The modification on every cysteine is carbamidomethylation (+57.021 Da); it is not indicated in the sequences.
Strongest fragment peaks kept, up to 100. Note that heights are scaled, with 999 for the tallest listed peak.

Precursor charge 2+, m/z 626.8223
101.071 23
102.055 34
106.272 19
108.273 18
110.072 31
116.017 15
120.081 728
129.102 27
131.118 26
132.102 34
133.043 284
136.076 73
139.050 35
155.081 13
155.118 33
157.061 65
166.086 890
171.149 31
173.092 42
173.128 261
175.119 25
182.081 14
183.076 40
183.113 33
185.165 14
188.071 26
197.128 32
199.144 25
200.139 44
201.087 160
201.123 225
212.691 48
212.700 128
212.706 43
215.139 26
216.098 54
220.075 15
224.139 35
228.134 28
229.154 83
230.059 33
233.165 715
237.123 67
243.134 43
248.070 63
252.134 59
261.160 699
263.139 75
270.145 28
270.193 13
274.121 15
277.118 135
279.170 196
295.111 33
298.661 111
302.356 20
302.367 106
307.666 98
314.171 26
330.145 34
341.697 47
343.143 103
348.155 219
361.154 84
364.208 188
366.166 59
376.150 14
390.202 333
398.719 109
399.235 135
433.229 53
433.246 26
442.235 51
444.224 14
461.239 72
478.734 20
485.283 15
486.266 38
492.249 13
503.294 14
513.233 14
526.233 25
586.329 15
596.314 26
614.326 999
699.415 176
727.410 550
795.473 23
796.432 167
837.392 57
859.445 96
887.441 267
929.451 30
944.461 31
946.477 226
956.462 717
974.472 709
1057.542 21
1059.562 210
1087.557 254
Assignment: RLESQLCSLF 99%
Mass error: +1.5 ppm
Share of listed intensity explained: 69%
Backbone bonds with an ion: 8 of 9
Source protein: ATP-dependent zinc metalloprotease FtsH (ftsH, A0AAN5T7W4)
Protein positions: 465-474
Taxon: Legionella pneumophila
Order not shown by the fragments: R1-L2
Peak annotations:
- y1, 166.086
- y2, 279.170
- y4, 526.233
- b2, 270.193
- b3, 399.235
- b4, 486.266
- b5, 614.326
- b5²⁺, 307.666
- b6, 727.410
- b6²⁺, 364.208
- b7, 887.441
- b7²⁺, 444.224
- b8, 974.472
- b9, 1087.557
- y2-H2O, 261.160
- b5-H2O, 596.314
- b5-H2O²⁺, 298.661
- b8-H2O, 956.462
- b8-H2O²⁺, 478.734
- a5, 586.329
- a6, 699.415
- a7, 859.445
- a8, 946.477
- a9, 1059.562
- int(SL-CO), 173.128
- int(SL-H2O), 183.113
- int(SL), 201.123
- int(LE-CO), 215.139
- int(SQ), 216.098
- int(CS-CO), 220.075
- int(CS-H2O), 230.059
- int(LE), 243.134
- int(CS), 248.070
- int(LC), 274.121
- int(LCS-H2O), 343.143
- int(LCS), 361.154
- immonium Q, 101.071
- immonium E, 102.055
- immonium F, 120.081
- immonium C(cam), 133.043

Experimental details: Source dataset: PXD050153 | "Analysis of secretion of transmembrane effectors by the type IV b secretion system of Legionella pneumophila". Derived from Legionella pneumophila. The proteins underwent trypsin digestion. The peptide ions were fragmented by HCD; the mass spectrometer was Q Exactive.